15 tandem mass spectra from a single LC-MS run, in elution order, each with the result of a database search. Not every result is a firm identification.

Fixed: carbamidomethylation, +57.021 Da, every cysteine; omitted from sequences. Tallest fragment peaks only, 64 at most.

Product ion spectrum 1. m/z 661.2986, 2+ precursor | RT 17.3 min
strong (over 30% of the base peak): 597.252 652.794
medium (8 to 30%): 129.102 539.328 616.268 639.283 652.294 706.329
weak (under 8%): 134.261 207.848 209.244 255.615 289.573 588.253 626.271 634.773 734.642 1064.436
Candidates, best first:
1. TRGEGDGRGCEK	0.90
Backbone bonds with an ion: 3 of 11
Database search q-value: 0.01
Source protein: Pleckstrin homology domain-containing family A member 6 (PLEKHA6, Q9Y2H5)
Taxon: Homo sapiens
Annotation:
y1-H2O: 129.102
b11 2+: 588.253
b6: 616.268
prec-H2O 2+: 652.294
prec-NH3 2+: 652.794
y6: 706.329
y10: 1064.436

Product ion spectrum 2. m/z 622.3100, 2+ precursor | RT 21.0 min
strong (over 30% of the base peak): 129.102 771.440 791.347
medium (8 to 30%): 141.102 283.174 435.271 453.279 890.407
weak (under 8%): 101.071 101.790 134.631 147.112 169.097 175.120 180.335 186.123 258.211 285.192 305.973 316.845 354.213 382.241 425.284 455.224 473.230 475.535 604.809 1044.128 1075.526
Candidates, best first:
1. APGKVPNCSGTR	0.90
Backbone bonds with an ion: 4 of 11
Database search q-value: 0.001
Source protein: 5-oxoprolinase (OPLAH, O14841)
Taxon: Homo sapiens
Annotation:
a2: 141.102
b2: 169.097
y1: 175.120
internal GK: 186.123
internal PGK: 283.174
internal GKV: 285.192
b4: 354.213
internal PGKV: 382.241
a5: 425.284
b5-H2O: 435.271
b5: 453.279
y7: 791.347
y8: 890.407
y10: 1075.526

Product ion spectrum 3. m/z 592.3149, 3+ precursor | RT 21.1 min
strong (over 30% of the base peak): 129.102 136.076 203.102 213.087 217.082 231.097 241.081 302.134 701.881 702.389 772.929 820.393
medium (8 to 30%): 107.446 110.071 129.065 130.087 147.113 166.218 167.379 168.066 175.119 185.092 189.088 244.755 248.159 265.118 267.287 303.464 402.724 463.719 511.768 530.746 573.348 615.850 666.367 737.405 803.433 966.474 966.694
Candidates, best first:
1. TEAAATTRKPESNAVTK	0.90
Backbone bonds with an ion: 6 of 16
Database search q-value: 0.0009
Source protein: Microtubule-associated protein 4 (MAP4, P27816)
Taxon: Homo sapiens
Annotation:
y1-H2O: 129.102
y1-NH3: 130.087
y1: 147.113
internal ES-CO: 189.088
a2: 203.102
b2-H2O: 213.087
internal ES: 217.082
b2: 231.097
y2: 248.159
b3: 302.134
y12 2+: 666.367
y13 2+: 701.881
y13 2+ isotope: 702.389
y14 2+: 737.405
y15 2+: 772.929

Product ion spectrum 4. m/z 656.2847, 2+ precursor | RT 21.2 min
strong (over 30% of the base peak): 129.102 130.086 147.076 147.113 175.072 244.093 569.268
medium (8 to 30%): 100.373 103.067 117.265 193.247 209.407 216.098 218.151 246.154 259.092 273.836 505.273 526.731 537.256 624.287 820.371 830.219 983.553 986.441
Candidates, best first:
1. SSSTENHGFM(+15.99)AK	0.90
Backbone bonds with an ion: 5 of 11
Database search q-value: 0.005
Source protein: Cubilin (CUBN, O60494)
Taxon: Homo sapiens
Annotation:
y1-H2O: 129.102
y1-NH3: 130.086
a2: 147.076
y1: 147.113
b2: 175.072
y2: 218.151
b3-H2O: 244.093
y5-CH4SO: 505.273
y5: 569.268
prec-CH4SO 2+: 624.287
y7: 820.371

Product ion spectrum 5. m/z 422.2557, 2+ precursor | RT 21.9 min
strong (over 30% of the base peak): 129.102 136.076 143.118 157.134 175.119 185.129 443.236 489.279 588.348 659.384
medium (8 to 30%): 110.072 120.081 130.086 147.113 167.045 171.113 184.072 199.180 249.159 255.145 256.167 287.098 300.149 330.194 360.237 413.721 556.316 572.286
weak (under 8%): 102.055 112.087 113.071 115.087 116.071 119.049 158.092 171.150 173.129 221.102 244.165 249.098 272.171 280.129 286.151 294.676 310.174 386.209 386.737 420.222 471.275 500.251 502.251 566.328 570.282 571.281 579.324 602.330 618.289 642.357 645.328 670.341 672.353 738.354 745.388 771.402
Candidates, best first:
1. ALAVEGKR	0.99
Backbone bonds with an ion: 6 of 7
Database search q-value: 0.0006
Annotation:
Imm-E: 102.055
Imm-R-NH3: 112.087
internal AV-CO: 143.118
a2: 157.134
y1-NH3: 158.092
internal AV: 171.113
y1: 175.119
b2: 185.129
b3: 256.167
y5 2+: 294.676
y6 2+: 330.194
y3: 360.237
y7 2+: 386.737
y4-H2O: 471.275
y4: 489.279
y5: 588.348
y6-NH3: 642.357
y6: 659.384

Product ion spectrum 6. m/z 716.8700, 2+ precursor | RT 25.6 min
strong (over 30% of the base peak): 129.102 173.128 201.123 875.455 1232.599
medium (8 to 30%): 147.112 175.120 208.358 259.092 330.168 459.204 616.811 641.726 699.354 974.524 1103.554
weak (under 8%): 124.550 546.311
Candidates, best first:
1. TVEEVTVERNEK	0.90
Backbone bonds with an ion: 5 of 11
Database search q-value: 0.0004
Source protein: Tight junction protein 1 (TJP1, Q07157)
Taxon: Homo sapiens
Annotation:
y1-H2O: 129.102
y1: 147.112
a2: 173.128
b2: 201.123
internal EE: 259.092
b3: 330.168
b4: 459.204
y10 2+: 616.811
y7: 875.455
y8: 974.524
y9: 1103.554
y10: 1232.599

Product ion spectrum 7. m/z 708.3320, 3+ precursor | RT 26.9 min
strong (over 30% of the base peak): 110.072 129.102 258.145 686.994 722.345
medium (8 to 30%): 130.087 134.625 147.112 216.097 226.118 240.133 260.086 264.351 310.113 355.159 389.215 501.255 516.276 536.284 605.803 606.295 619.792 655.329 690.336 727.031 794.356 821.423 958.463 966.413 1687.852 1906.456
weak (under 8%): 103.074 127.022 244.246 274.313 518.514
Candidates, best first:
1. KDGSINTSQSM(+15.99)HVGEFNQK	0.90
Backbone bonds with an ion: 6 of 18
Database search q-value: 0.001
Source protein: Solute carrier family 12 member 1 (SLC12A1, Q13621)
Taxon: Homo sapiens
Annotation:
Imm-H: 110.072
y1-H2O: 129.102
y1-NH3: 130.087
y1: 147.112
internal NT: 216.097
b2-H2O: 226.118
y2-NH3: 258.145
internal DGS: 260.086
y3: 389.215
y4: 536.284
prec-CH4SO 3+: 686.994
y6: 722.345
b15 2+: 794.356
y7: 821.423
y8: 958.463

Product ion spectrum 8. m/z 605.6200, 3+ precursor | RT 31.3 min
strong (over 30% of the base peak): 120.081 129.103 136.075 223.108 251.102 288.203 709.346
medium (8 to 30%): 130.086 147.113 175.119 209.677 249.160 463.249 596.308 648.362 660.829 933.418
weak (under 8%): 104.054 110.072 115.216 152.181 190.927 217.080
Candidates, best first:
1. SYFPESQNDVGKQSTK	0.90
Backbone bonds with an ion: 7 of 15
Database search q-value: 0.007
Source protein: Ankyrin-3 (ANK3, Q12955)
Taxon: Homo sapiens
Annotation:
Imm-F: 120.081
y1-H2O: 129.103
y1-NH3: 130.086
Imm-Y: 136.075
y1: 147.113
internal ES: 217.080
a2: 223.108
b2: 251.102
y4: 463.249
y11 2+: 596.308
y6: 648.362
y12 2+: 660.829
y13 2+: 709.346

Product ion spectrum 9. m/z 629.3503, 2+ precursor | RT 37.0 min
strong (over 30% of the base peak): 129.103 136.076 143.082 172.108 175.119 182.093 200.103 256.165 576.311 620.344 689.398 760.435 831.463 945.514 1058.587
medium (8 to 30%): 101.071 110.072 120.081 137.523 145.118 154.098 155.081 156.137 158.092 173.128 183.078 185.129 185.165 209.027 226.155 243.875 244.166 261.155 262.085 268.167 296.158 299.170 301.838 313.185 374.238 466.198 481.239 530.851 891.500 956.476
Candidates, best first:
1. QAINAALTQATR	0.99
Backbone bonds with an ion: 7 of 11
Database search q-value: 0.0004
Source protein: Cadherin-related family member 2 (CDHR2, Q9BYE9)
Taxon: Homo sapiens
Annotation:
a1: 101.071
internal AA: 143.082
y1-NH3: 158.092
a2: 172.108
y1: 175.119
b2-H2O: 182.093
b2-NH3: 183.078
internal AI: 185.129
b2: 200.103
internal AAL: 256.165
b3-NH3: 296.158
internal AIN: 299.170
b3: 313.185
b5-NH3: 481.239
y5: 576.311
prec-H2O 2+: 620.344
y6: 689.398
y7: 760.435
y8: 831.463
y9: 945.514
y10: 1058.587

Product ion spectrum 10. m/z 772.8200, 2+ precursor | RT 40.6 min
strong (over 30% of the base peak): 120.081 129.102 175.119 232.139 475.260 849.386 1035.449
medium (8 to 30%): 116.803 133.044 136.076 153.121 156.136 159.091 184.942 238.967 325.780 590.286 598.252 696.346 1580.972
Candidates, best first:
1. SDFCWCVDKDGR	0.99
Backbone bonds with an ion: 6 of 11
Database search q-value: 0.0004
Source protein: Nidogen-2 (NID2, Q14112)
Taxon: Homo sapiens
Annotation:
Imm-F: 120.081
Imm-C(cam): 133.044
Imm-W: 159.091
y1: 175.119
y2: 232.139
y4: 475.260
y5: 590.286
y9 2+: 598.252
y7: 849.386

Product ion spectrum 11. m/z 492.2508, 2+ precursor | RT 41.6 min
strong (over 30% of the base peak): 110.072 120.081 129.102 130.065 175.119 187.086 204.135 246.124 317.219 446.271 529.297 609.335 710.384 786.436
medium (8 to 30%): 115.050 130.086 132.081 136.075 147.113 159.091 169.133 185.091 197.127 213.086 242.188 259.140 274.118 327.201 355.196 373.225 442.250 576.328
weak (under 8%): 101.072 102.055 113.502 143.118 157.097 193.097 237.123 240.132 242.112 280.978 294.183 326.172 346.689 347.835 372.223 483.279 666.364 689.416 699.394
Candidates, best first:
1. SWTYGITR	0.75
Annotation:
Imm-Y: 136.075
Imm-W: 159.091
y1: 175.119
a2: 246.124
y2-NH3: 259.140
b2: 274.118
y6-H2O 2+: 346.689
y3-NH3: 372.223
y4: 446.271
y5: 609.335
y6: 710.384

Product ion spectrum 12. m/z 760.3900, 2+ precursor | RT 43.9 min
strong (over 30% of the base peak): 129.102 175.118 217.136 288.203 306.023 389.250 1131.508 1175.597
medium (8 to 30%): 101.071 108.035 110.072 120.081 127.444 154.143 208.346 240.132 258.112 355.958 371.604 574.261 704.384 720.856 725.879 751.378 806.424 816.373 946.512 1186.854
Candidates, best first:
1. STRNDELLSDLTR	0.90
Backbone bonds with an ion: 5 of 12
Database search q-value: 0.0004
Source protein: Pleckstrin homology-like domain family B member 2 (PHLDB2, Q86SQ0)
Taxon: Homo sapiens
Annotation:
y1: 175.118
y3: 389.250
b5: 574.261
y6: 704.384
prec-H2O 2+: 751.378
b7: 816.373
y8: 946.512
b10: 1131.508
y10: 1175.597

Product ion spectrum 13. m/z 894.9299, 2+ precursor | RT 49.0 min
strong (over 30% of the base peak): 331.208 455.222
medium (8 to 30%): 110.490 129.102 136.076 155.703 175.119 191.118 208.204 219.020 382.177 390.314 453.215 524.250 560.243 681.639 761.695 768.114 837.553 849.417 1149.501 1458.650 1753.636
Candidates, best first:
1. AFYAAVAADCFRDGVR	0.90
Backbone bonds with an ion: 5 of 15
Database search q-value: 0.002
Source protein: Solute carrier family 12 member 1 (SLC12A1, Q13621)
Taxon: Homo sapiens
Annotation:
Imm-Y: 136.076
y1: 175.119
a2: 191.118
y3: 331.208
b3: 382.177
b4: 453.215
b5: 524.250
b13: 1458.650

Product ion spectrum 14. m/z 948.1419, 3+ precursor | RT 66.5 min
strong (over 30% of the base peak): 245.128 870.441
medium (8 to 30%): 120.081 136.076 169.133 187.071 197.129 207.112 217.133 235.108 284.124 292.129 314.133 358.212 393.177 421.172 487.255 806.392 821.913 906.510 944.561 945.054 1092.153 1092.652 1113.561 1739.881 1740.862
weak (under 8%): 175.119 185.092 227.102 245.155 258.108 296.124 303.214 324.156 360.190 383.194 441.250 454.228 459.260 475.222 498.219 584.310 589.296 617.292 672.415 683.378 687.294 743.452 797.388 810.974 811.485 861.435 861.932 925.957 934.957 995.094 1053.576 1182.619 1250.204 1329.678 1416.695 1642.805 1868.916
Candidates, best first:
1. YAGEPVPFIEPPESFEFYAQQLRK	0.99
Backbone bonds with an ion: 13 of 23
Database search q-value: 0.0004
Source protein: Leucine-rich PPR motif-containing protein, mitochondrial (LRPPRC, P42704)
Taxon: Homo sapiens
Annotation:
Imm-F: 120.081
Imm-Y: 136.076
internal PV-CO: 169.133
internal GE: 187.071
internal PV: 197.129
a2: 207.112
internal PF-CO: 217.133
internal EP: 227.102
b2: 235.108
internal PF: 245.128
internal AGE: 258.108
internal GEP: 284.124
b3: 292.129
internal PES-H2O: 296.124
y2: 303.214
internal PES: 314.133
internal EPP: 324.156
internal PFI: 358.212
internal GEPV: 383.194
a4: 393.177
b4: 421.172
internal PVPF: 441.250
internal PFIE: 487.255
internal PFIEP: 584.310
a6: 589.296
b6: 617.292
y5: 672.415
internal PVPFIE: 683.378
internal PPESFE: 687.294
y6: 743.452
y13 2+: 821.913
y14-H2O 2+: 861.435
y14-NH3 2+: 861.932
y14 2+: 870.441
y7: 906.510
y15-H2O 2+: 925.957
y15 2+: 934.957
y8: 1053.576
y18 2+: 1113.561
y9: 1182.619
y13: 1642.805
y14: 1739.881
y15: 1868.916

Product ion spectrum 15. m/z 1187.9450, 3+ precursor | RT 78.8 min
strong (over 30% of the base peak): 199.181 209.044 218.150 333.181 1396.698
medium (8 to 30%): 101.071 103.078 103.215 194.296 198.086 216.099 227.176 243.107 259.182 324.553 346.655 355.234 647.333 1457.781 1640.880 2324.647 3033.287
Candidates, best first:
1. IIQNTEAGTEDYEDLTQALNLIKDIISQVDAK	0.60
Annotation:
Imm-Q: 101.071
internal NT-H2O: 198.086
a2: 199.181
internal NT: 216.099
y2: 218.150
b2: 227.176
internal QN: 243.107
y3: 333.181
b3: 355.234
y6: 647.333
y25 2+: 1396.698

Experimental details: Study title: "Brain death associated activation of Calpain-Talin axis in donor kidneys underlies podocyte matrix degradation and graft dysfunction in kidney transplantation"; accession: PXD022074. Sample species: Homo sapiens. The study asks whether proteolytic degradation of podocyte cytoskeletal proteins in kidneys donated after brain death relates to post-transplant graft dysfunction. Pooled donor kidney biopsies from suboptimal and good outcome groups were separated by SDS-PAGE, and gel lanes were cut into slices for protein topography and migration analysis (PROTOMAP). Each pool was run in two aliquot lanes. Cleavage enzyme: trypsin. Data were collected on Q Exactive HF.